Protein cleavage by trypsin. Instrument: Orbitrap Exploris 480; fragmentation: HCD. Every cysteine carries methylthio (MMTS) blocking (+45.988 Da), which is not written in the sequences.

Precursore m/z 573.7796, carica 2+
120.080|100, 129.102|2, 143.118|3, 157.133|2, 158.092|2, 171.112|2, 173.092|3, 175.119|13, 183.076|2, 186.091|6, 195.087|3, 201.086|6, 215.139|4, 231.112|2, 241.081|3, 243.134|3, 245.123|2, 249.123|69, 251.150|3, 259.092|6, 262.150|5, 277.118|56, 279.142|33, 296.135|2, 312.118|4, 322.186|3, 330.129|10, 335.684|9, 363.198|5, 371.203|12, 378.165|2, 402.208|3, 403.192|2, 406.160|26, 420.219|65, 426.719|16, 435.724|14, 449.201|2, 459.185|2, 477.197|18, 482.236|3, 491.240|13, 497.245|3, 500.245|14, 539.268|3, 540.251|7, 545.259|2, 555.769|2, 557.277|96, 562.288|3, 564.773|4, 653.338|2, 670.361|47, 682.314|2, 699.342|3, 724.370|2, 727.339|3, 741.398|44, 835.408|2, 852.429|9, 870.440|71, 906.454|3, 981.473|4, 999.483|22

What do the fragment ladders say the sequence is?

A neutral mass of 1145.545 Da follows from the precursor at m/z 573.7796 with charge 2+.

y fragments, read from the C-terminus, starting with one water and one proton (19.018):
y1 175.119: +156.101 = R
y2 262.150: +87.031 = S
y3 363.198: +101.048 = T
y4 420.219: +57.021 = G
y5 557.277: +137.058 = H
y6 670.361: +113.084 = L/I
y7 741.398: +71.037 = A
y8 870.440: +129.042 = E
y9 999.483: +129.043 = E
Between the last y ion and the whole peptide (MH+): 147.07 = F

b series, N-terminal residue first, counted from a proton (1.007):
b2 277.118: +276.111 = a gap consistent with E + F
b3 406.160: +129.042 = E
b4 477.197: +71.037 = A
b6 727.339: +250.142 = a gap consistent with H + L/I

Record: peptide FEEALHGTSR, matched; mass 1145.547 Da, calculated. The steps do not tell L from I, so the letters chosen there are not shown by the ladders.

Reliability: 99%
Marked peaks: 120.08 = imm. F, 158.09 = y1-NH3, 173.09 = EA-CO internal, 175.12 = y1, 183.08 = EA-H2O internal, 195.09 = HG internal, 201.09 = EA internal, 241.08 = EE-H2O internal, 245.12 = y2-NH3, 249.12 = a2, 251.15 = LH internal, 259.09 = EE internal, 262.15 = y2, 277.12 = b2, 279.14 = y5^2, 296.14 = HGT internal, 312.12 = EEA-H2O internal, 322.19 = ALH internal, 330.13 = EEA internal, 335.68 = y6^2, 363.20 = y3, 371.20 = y7^2, 378.17 = a3, 402.21 = y4-H2O, 403.19 = y4-NH3, 406.16 = b3, 420.22 = y4, 426.72 = y8-H2O^2, 435.72 = y8^2, 449.20 = a4, 459.19 = b4-H2O, 477.20 = b4, 491.24 = y9-H2O^2, 500.25 = y9^2, 539.27 = y5-H2O, 540.25 = y5-NH3, 557.28 = y5, 564.77 = parent-H2O^2, 653.34 = y6-NH3, 670.36 = y6, 699.34 = a6, 724.37 = y7-NH3, 727.34 = b6, 741.40 = y7, 852.43 = y8-H2O, 870.44 = y8, 981.47 = y9-H2O, 999.48 = y9